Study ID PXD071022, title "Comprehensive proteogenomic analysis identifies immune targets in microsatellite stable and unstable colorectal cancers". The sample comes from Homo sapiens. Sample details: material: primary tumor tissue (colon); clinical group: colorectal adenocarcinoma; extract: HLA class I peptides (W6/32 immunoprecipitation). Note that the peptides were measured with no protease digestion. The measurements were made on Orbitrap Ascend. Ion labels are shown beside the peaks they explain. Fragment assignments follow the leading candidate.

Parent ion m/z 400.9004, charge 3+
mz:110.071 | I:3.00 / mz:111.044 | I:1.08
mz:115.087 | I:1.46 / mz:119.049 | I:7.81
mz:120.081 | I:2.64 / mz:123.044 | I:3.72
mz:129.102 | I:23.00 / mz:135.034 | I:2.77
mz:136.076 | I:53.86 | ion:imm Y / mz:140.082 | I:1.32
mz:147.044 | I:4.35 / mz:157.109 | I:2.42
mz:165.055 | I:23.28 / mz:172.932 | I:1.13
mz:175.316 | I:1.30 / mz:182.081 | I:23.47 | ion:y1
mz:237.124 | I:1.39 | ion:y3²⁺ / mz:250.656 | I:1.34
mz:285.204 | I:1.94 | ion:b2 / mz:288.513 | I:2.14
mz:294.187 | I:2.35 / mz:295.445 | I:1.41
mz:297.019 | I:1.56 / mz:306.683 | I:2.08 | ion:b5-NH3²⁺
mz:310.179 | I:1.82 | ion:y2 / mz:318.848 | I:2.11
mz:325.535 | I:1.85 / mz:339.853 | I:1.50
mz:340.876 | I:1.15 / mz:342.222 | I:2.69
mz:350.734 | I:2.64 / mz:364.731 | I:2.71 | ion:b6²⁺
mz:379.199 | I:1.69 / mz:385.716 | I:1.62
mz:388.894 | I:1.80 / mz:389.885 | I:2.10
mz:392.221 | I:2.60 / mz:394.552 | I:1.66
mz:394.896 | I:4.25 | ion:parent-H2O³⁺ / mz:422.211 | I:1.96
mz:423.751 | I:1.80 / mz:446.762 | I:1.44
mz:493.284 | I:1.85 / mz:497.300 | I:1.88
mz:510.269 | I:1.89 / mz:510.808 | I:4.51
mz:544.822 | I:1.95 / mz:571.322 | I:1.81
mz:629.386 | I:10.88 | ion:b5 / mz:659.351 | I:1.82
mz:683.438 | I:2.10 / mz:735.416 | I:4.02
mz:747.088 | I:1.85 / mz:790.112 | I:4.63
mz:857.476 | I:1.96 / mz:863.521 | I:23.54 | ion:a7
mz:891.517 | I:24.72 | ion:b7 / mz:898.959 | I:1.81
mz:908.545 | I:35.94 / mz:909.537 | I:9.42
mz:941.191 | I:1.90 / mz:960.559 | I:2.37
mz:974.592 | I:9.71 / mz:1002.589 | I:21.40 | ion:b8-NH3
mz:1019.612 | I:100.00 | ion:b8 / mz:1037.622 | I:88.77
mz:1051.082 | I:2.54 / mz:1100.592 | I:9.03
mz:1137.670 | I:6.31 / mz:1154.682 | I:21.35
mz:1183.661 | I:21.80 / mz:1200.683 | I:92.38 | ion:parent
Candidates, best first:
1) RKTSRVYKY: 0.99
Chemical formula: C54H89N17O14
Calculated mass: 1199.6775 Da
Precursor error: +1.6 ppm
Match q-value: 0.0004
Protein match: Histone acetyltransferase p300 (EP300, Q09472)
Protein positions: 1133-1141
Protein's organism: Homo sapiens
Observed mass: 1199.679 Da
Order not fixed by the main ion series: R1-K2, T3-R5